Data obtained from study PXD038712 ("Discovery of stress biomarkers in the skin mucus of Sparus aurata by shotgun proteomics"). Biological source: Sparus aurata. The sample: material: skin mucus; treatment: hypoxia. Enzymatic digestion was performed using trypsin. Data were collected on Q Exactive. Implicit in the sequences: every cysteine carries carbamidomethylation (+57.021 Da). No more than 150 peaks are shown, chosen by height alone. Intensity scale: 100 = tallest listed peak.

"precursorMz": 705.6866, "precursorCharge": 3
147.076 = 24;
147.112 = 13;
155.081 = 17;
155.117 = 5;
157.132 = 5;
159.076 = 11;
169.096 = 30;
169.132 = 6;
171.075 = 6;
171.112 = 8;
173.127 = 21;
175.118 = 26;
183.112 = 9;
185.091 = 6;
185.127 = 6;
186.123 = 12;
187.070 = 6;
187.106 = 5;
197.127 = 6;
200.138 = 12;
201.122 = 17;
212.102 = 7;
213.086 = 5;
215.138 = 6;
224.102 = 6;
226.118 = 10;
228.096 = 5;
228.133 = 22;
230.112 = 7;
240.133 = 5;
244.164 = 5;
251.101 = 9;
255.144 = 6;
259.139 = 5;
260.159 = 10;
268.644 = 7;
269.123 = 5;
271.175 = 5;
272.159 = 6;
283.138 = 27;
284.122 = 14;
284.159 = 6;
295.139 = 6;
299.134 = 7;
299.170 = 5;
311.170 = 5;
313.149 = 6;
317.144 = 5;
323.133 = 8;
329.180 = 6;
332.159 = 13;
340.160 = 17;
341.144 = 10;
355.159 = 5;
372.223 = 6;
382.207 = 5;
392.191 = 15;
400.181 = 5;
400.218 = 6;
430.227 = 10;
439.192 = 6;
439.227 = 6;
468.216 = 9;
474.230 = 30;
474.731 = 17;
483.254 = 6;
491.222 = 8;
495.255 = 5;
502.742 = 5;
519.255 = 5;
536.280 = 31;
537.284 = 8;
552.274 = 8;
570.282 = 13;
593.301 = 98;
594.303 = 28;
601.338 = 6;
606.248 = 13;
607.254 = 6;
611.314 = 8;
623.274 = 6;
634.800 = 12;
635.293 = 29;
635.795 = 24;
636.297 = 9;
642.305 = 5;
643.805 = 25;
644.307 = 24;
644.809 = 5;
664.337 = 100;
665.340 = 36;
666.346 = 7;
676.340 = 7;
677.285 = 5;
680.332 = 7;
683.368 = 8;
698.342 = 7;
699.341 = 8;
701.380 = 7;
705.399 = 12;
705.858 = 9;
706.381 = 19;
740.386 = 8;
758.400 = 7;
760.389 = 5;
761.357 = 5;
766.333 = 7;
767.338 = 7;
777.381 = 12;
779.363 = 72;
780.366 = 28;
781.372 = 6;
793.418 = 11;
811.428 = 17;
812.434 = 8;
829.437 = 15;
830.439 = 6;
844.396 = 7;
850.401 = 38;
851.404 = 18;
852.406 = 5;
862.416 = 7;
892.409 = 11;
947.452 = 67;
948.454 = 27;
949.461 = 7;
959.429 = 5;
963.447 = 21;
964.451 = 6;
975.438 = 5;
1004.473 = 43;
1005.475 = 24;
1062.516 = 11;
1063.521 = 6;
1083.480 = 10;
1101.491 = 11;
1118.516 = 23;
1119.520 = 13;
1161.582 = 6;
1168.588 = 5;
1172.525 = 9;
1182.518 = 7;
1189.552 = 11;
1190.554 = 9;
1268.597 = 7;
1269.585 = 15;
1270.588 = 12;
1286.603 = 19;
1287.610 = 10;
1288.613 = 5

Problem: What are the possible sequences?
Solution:
1) LSTGATGLGAPANGPADAGPYTR - 0.99

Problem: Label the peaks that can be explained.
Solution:
y1: 175.118
y3: 439.227
y4: 536.280
y4++: 268.644
y5: 593.301
y6: 664.337
y7: 779.363
y8: 850.401
y9: 947.452
y9++: 474.230
y10: 1004.473
y10++: 502.742
y11: 1118.516
y12: 1189.552
y13: 1286.603
y13++: 643.805
b2: 201.122
b5: 430.227
b8: 701.380
b9: 758.400
b10: 829.437
b14: 1168.588
y2-NH3: 259.139
y4-NH3: 519.255
y7-H2O: 761.357
y11-NH3: 1101.491
y12-NH3: 1172.525
y13-H2O: 1268.597
y13-NH3: 1269.585
y13-H2O++: 634.800
y13-NH3++: 635.293
b2-H2O: 183.112
b3-H2O: 284.159
b7-H2O: 570.282
b8-H2O: 683.368
b9-H2O: 740.386
b10-H2O: 811.428
a2: 173.127
int(GP): 155.081
int(TG): 159.076
int(AP): 169.096
int(GL): 171.112
int(AD): 187.070
int(TGA-H2O): 212.102
int(GAP): 226.118
int(GLG): 228.133
int(TGA): 230.112
int(APA): 240.133
int(NGP): 269.123
int(TGL): 272.159
int(PAN): 283.138
int(PAD): 284.122
int(GLGA): 299.170
int(STGA): 317.144
int(TGLG): 329.180
int(PANG): 340.160
int(GPAD): 341.144
int(PADA): 355.159
y9++ isotope: 474.731
y4 isotope: 537.284
y5 isotope: 594.303
y13-NH3++ isotope: 635.795
y13-NH3++ 2nd isotope: 636.297
y13++ isotope: 644.307
y13++ 2nd isotope: 644.809
y6 isotope: 665.340
y6 2nd isotope: 666.346
y7 isotope: 780.366
y7 2nd isotope: 781.372
b10-H2O isotope: 812.434
b10 isotope: 830.439
y8 isotope: 851.404
y8 2nd isotope: 852.406
y9 isotope: 948.454
y9 2nd isotope: 949.461
y10 isotope: 1005.475
y11 isotope: 1119.520
y12 isotope: 1190.554
y13-NH3 isotope: 1270.588
y13 isotope: 1287.610
y13 2nd isotope: 1288.613

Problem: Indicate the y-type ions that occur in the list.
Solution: y1, y3, y4, y5, y6, y7, y8, y9, y10, y11, y12 and y13.